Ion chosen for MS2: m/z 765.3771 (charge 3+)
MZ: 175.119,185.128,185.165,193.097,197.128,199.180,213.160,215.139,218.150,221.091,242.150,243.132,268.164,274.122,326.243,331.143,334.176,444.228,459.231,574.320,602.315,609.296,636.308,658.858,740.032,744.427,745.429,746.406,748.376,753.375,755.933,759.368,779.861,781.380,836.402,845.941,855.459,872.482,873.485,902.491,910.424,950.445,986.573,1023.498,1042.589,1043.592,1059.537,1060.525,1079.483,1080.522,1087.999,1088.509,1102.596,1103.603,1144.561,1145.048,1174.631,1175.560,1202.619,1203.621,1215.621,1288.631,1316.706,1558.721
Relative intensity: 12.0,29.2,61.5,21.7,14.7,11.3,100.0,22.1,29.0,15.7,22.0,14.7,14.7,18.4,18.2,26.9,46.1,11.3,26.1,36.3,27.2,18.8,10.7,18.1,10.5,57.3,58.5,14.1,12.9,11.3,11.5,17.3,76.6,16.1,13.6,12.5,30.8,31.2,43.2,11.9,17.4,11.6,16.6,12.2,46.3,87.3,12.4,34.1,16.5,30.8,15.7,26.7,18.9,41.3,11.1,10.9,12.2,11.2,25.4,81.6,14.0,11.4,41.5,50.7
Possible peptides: unidentified

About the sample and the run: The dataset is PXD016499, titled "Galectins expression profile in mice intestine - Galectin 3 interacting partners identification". In terms of species, the sample is from Mus musculus. The sample: strain: C57BL/6; material: jejunum enterocytes. Proteolytic enzyme: trypsin. Fragmentation mode: HCD.